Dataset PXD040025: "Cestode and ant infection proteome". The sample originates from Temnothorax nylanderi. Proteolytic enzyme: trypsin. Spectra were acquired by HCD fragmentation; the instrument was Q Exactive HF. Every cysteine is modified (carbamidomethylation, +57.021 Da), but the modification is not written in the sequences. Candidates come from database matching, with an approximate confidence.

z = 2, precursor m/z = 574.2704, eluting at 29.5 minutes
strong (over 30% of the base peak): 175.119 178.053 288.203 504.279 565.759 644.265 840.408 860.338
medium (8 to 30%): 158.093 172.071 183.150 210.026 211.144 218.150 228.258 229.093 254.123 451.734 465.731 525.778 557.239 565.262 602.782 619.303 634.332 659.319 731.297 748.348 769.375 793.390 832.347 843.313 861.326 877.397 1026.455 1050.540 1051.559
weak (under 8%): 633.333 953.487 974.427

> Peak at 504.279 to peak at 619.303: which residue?
The match is aspartate (D): gap 115.024, residue mass 115.027.

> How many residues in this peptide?
It has 9 residues.

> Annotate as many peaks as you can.
504.28 → y4
619.30 → y5
748.35 → y6
877.40 → y7
644.27 → b5
254.12 → b2-NH3
565.26 → precursor-H2O²⁺
565.76 → precursor-NH3²⁺

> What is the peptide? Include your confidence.
1. RNEEDNDKK [98%]